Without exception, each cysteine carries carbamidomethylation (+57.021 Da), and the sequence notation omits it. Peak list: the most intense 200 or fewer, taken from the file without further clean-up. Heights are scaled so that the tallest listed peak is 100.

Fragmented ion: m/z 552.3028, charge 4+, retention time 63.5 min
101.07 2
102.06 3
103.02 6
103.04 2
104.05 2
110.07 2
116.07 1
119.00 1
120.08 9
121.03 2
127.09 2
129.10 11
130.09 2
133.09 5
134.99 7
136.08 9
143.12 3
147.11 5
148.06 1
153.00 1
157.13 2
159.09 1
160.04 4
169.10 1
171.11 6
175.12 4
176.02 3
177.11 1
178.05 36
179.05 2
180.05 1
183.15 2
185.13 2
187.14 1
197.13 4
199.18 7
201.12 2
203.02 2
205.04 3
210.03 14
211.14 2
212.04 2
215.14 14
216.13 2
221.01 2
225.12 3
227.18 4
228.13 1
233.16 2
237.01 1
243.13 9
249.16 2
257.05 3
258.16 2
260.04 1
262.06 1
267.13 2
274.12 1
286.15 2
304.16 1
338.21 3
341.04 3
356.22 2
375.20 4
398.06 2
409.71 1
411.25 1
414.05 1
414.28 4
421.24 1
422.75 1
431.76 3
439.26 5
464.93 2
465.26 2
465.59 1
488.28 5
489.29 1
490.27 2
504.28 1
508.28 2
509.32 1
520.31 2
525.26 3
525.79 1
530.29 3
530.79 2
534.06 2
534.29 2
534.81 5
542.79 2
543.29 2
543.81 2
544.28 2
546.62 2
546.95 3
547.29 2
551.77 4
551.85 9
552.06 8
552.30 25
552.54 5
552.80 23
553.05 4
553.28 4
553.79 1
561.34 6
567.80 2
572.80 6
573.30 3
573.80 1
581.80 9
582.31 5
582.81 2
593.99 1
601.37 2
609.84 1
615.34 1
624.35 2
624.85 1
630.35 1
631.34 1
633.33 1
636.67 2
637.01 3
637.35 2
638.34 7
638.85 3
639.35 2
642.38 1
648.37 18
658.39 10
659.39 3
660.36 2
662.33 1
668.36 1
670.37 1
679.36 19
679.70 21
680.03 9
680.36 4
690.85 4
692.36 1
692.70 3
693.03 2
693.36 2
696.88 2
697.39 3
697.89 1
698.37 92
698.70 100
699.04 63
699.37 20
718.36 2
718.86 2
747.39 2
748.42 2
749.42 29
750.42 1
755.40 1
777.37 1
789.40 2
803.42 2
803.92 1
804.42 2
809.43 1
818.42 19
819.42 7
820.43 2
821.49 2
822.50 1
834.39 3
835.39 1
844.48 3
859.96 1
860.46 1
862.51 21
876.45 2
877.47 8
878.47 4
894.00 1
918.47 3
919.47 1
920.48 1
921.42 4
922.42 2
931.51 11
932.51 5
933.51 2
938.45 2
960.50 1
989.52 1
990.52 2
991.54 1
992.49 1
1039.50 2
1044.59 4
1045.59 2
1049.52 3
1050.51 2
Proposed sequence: IGGAQNRSYSKLLCGLLAER
Confidence in the match: 0.99
Competing matches: none in contention
Modified residues: only the fixed ones
Precursor error: +6.0 ppm
Intensity explained: 50%
Bonds covered: 15 of 19
Protein's organism: Homo sapiens
Residues whose order the peaks leave open: N6-R7, S8-K11
Labelled peaks:
mz,ion
101.07,immonium Q
102.06,immonium E
136.08,immonium Y
143.12,a2
171.11,b2
175.12,y1
228.13,b3
286.15,y2-H2O
304.16,y2
375.20,y3
409.71,y7++
488.28,y4
489.29,y4 isotope
552.30,p++++
572.80,b11-H2O++
573.30,b11-H2O++ isotope
573.80,b11-H2O++ 2nd isotope
581.80,b11++
582.31,b11++ isotope
582.81,b11++ 2nd isotope
593.99,y15+++
601.37,y5
636.67,y16+++
637.01,y16+++ isotope
638.34,b12++
638.85,b12++ isotope
639.35,b12++ 2nd isotope
658.39,y6
659.39,y6 isotope
660.36,y17+++
679.36,y18+++
679.70,y18+++ isotope
680.03,y18+++ 2nd isotope
680.36,y18+++ 3rd isotope
698.37,y19+++
698.70,y19+++ isotope
699.04,y19+++ 2nd isotope
699.37,y19+++ 3rd isotope
755.40,y13++
803.42,b15++
803.92,b15++ isotope
804.42,b15++ 2nd isotope
818.42,y7
819.42,y7 isotope
820.43,y7 2nd isotope
859.96,b16++
860.46,b16++ isotope
931.51,y8
932.51,y8 isotope
933.51,y8 2nd isotope
1044.59,y9
1045.59,y9 isotope
Apparently also in the isolation window: ELLTSFGPLK (2+, m/z 552.82): y1 147.11, b2 243.13, b3 356.22, y5 561.34, y6 648.37, y7 749.42, y8 862.51

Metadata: The biological material was derived from Homo sapiens. Human ileum-derived organoids with doxycycline-inducible NEUROG3 were differentiated into enteroendocrine cells to study prohormone processing. CRISPR-Cas9 knockouts of hormone-processing proteases (PCSK1, PCSK2, PCSK1/PCSK2, CPE, CPB1 and others) were compared with parental and wild-type sibling clones by peptidomics of intracellular lysates and stimulated secretomes, in technical triplicates. Recorded for this sample: genotype: wild type. Proteolytic enzyme: trypsin. Analysis was carried out on Orbitrap Exploris 480.